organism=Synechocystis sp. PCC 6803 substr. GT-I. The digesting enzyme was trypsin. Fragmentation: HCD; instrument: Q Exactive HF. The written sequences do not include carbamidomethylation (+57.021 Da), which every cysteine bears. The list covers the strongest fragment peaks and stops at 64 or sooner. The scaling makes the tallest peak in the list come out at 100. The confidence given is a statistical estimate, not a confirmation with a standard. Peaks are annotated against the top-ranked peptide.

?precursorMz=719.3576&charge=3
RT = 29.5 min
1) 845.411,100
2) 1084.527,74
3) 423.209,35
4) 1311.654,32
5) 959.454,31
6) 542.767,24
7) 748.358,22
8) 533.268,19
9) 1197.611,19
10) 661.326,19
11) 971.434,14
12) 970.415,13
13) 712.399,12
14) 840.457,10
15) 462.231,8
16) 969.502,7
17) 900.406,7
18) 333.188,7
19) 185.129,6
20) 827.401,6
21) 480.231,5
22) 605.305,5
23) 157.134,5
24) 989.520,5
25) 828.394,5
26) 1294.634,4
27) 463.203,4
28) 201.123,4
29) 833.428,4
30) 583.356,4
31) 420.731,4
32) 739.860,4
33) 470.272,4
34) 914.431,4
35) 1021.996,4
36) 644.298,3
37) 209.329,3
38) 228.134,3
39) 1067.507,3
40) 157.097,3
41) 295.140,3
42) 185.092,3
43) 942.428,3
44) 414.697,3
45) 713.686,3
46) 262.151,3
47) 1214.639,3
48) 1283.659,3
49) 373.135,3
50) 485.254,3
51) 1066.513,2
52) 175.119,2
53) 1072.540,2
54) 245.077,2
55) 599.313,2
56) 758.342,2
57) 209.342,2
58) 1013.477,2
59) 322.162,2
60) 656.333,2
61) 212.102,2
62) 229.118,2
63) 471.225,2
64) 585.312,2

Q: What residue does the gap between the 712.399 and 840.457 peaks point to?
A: The two peaks differ by 128.058; this matches glutamine (Q), residue mass 128.059.

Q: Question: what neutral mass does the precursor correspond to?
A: By the relation M = (m/z − 1.00728) × 3, M is 2155.051 Da.

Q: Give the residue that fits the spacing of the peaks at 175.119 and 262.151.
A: The residue mass of serine (S) is 87.032, which matches the gap of 87.032.

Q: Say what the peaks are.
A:
175.119	y1 +R
262.151	y2 +S
333.188	y3 +A
462.231	y4 +E
533.268	y5 +A
661.326	y6 +Q
748.358	y7 +S
845.411	y8 +P
423.209	y8 2+
959.454	y9 +N
480.231	y9 2+
1072.540	y10 +I
1021.996	y18 2+
185.129	b2 +IA
470.272	b4 +ER
583.356	b5 +I
712.399	b6 +E
840.457	b7 +Q
420.731	b7 2+
969.502	b8 +E
485.254	b8 2+
1084.527	b9 +D
542.767	b9 2+
1197.611	b10 +I
599.313	b10 2+
1311.654	b11 +N
656.333	b11 2+
644.298	y6-NH3
322.162	y6-H2O 2+
827.401	y8-H2O
414.697	y8-NH3 2+
942.428	y9-NH3
471.225	y9-H2O 2+
1013.477	y18-NH3 2+
1066.513	b9-H2O
1067.507	b9-NH3
1294.634	b11-NH3
739.860	b13-NH3 2+
157.134	a2
1283.659	a11
713.686	prec-NH3 3+
157.097	int PS-CO
185.092	int PS
201.123	int DI-CO
212.102	int NP
228.134	int IN
229.118	int DI
245.077	int ED
373.135	int QED

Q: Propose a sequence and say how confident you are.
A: {"IAERIEQEDINPSQAEASR": "99%"}

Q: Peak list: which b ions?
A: b2, b4, b5, b6, b7, b8, b9, b10 and b11.

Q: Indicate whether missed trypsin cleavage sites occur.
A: Missed sites: 1, after R4.

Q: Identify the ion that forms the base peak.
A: m/z 845.411 corresponds to y8, i.e. the last 8 residues (PSQAEASR), charge 1+.

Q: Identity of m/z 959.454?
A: Ion: y9. m/z: 959.454. Corresponds to the last 9 residues (NPSQAEASR), charge 1+.